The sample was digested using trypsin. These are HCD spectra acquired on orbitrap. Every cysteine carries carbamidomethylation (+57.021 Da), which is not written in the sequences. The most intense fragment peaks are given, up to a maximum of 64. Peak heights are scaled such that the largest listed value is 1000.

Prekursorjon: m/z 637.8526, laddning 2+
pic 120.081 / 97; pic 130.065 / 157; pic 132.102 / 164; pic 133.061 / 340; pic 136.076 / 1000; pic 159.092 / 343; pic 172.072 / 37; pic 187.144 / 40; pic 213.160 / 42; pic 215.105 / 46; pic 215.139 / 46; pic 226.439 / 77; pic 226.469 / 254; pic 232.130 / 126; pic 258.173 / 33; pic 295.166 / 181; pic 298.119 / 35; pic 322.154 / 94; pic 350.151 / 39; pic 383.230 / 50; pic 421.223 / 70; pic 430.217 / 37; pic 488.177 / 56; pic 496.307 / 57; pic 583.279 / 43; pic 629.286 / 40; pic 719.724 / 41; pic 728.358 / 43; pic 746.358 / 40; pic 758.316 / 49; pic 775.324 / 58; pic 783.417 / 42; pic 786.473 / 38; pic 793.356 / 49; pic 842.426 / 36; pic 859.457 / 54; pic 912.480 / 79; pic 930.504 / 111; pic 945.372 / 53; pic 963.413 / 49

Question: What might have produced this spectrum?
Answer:
  LTADFPTIALVN | near certain

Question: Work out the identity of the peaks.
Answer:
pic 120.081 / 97 [imm F]; pic 130.065 / 157 [?]; pic 132.102 / 164 [?]; pic 133.061 / 340 [y1]; pic 136.076 / 1000 [?]; pic 159.092 / 343 [?]; pic 172.072 / 37 [?]; pic 187.144 / 40 [a2]; pic 213.160 / 42 [?]; pic 215.105 / 46 [y2-NH3]; pic 215.139 / 46 [b2]; pic 226.439 / 77 [?]; pic 226.469 / 254 [?]; pic 232.130 / 126 [y2]; pic 258.173 / 33 [?]; pic 295.166 / 181 [?]; pic 298.119 / 35 [?]; pic 322.154 / 94 [?]; pic 350.151 / 39 [?]; pic 383.230 / 50 [internal PTIA]; pic 421.223 / 70 [?]; pic 430.217 / 37 [?]; pic 488.177 / 56 [?]; pic 496.307 / 57 [?]; pic 583.279 / 43 [?]; pic 629.286 / 40 [?]; pic 719.724 / 41 [?]; pic 728.358 / 43 [b7-H2O]; pic 746.358 / 40 [?]; pic 758.316 / 49 [?]; pic 775.324 / 58 [?]; pic 783.417 / 42 [?]; pic 786.473 / 38 [?]; pic 793.356 / 49 [?]; pic 842.426 / 36 [?]; pic 859.457 / 54 [b8]; pic 912.480 / 79 [b9-H2O]; pic 930.504 / 111 [b9]; pic 945.372 / 53 [?]; pic 963.413 / 49 [?]

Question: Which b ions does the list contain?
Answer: b2, b8 and b9.

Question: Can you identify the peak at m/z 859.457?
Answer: Assignment for m/z 859.457: b8, i.e. the first 8 residues (LTADFPTI), charge 1+.